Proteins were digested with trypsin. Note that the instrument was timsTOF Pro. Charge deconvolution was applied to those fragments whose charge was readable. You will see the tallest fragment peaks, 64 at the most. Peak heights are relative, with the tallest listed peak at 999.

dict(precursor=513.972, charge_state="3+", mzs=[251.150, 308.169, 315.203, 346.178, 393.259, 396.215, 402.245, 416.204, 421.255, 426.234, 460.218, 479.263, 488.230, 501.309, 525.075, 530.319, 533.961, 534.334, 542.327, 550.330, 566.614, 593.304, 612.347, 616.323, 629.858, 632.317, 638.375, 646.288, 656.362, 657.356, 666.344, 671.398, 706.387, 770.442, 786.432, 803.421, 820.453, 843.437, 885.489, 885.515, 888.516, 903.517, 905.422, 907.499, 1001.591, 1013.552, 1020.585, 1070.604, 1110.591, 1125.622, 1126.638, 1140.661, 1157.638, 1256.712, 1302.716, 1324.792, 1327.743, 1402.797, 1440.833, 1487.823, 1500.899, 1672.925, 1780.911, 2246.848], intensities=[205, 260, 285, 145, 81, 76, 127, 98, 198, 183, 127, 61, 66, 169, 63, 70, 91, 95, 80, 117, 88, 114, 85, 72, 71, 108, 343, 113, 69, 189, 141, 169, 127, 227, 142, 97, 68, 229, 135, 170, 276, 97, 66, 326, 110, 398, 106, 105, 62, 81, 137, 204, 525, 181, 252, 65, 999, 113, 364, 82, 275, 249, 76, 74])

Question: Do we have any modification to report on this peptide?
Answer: No, none to report.

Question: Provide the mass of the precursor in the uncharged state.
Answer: It is 1538.894 Da, since (m/z − 1.00728) × 3 gives that value.

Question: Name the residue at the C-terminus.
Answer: Lysine (K).

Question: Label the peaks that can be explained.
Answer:
315.203	y3+ +PAK
542.327	y5+ +VQ
657.356	y6+ +D
770.442	y7+ +L
907.499	y8+ +H
1020.585	y9+ +I
1157.638	y10+ +H
1256.712	y11+ +V
1327.743	y12+ +A
1440.833	y13+ +L
426.234	y4-NH3+
308.169	int AVH
421.255	int LAVH
479.263	int IHLD

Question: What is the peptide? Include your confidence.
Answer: VLAVHIHLDVQPAK
Reliability: 99%
Lower-ranked matches: none close

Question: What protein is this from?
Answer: TAF5-like RNA polymerase II p300/CBP-associated factor-associated factor 65 kDa subunit 5L (Taf5l, Q91WQ5), residues 190 to 203.

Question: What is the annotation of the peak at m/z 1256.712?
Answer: The annotation at m/z 1256.712 is y11+, which stands for the last 11 residues (VHIHLDVQPAK), charge 1+.